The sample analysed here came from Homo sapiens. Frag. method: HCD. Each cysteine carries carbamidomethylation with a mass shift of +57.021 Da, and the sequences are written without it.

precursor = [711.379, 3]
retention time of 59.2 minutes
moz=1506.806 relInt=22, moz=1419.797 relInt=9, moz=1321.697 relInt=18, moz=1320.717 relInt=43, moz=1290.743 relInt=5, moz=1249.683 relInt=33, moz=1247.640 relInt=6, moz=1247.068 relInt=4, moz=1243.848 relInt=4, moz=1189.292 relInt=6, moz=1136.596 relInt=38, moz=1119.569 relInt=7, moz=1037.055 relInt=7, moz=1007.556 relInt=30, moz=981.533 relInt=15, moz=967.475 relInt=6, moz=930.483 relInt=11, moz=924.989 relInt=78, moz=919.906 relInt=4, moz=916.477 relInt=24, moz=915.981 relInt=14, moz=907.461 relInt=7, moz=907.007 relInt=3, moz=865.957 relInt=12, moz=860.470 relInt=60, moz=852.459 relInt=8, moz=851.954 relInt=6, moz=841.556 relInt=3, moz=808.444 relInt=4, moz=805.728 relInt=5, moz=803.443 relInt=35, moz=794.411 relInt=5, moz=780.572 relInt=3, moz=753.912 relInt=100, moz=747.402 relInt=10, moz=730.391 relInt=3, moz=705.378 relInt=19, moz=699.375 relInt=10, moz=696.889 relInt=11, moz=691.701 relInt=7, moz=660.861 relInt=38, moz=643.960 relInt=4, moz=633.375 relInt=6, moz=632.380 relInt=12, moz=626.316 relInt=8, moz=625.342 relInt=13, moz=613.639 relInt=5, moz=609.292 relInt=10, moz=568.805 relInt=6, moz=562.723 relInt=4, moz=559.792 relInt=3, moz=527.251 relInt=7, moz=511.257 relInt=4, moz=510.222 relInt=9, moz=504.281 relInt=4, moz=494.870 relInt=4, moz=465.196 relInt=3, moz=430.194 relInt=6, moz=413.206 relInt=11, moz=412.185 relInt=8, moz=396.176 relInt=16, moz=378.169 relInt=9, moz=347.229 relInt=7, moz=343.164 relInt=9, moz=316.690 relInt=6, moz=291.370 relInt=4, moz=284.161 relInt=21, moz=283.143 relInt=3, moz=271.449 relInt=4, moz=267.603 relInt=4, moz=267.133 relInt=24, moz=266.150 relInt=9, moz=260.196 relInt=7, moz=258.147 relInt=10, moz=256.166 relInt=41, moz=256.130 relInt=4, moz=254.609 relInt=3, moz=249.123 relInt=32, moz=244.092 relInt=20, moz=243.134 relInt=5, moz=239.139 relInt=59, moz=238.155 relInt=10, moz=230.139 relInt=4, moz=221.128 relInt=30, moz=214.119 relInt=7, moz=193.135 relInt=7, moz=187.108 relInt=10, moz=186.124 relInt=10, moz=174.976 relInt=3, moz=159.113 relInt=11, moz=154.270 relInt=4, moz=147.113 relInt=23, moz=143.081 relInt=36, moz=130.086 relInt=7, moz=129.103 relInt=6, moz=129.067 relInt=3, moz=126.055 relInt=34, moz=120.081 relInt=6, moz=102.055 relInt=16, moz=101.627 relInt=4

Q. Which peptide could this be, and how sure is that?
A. [Acetyl]-QLENVSVALEFLDRESIK
Posterior probability: 99%

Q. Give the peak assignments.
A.
y1 +K 147.113
y2 +I 260.196
y3 +S 347.229
y5 +RE 632.380
y5++ 316.690
y6 +D 747.402
y8 +FL 1007.556
y8++ 504.281
y9 +E 1136.596
y9++ 568.805
y10 +L 1249.683
y10++ 625.342
y11 +A 1320.717
y11++ 660.861
y12 +V 1419.797
y13 +S 1506.806
y13++ 753.912
y14++ +V 803.443
y16++ +EN 924.989
y17++ +L 981.533
b2 +[Acetyl]-QL 284.161
b3 +E 413.206
b4 +N 527.251
b5 +V 626.316
y1-H2O 129.103
y1-NH3 130.086
y9-NH3 1119.569
y9-H2O++ 559.792
y15-NH3++ 851.954
y16-H2O++ 915.981
y16-NH3++ 916.477
b2-H2O 266.150
b2-NH3 267.133
b3-NH3 396.176
b4-NH3 510.222
b5-NH3 609.292
b7-H2O 794.411
a1 143.081
a2 256.166
precursor-H2O+++ 705.378
internal-VS-CO 159.113
internal-NV-CO 186.124
internal-VS 187.108
internal-NV 214.119
internal-LE 243.134
internal-EN 244.092
internal-SVA 258.147
internal-ENV 343.164
internal-ENVS 430.194
immonium E 102.055
immonium F 120.081
y15-NH3++ 13C 852.459

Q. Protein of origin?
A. Filamin-A (FLNA, P21333), residues 103 to 120; it is shared, with other genes numbering 1.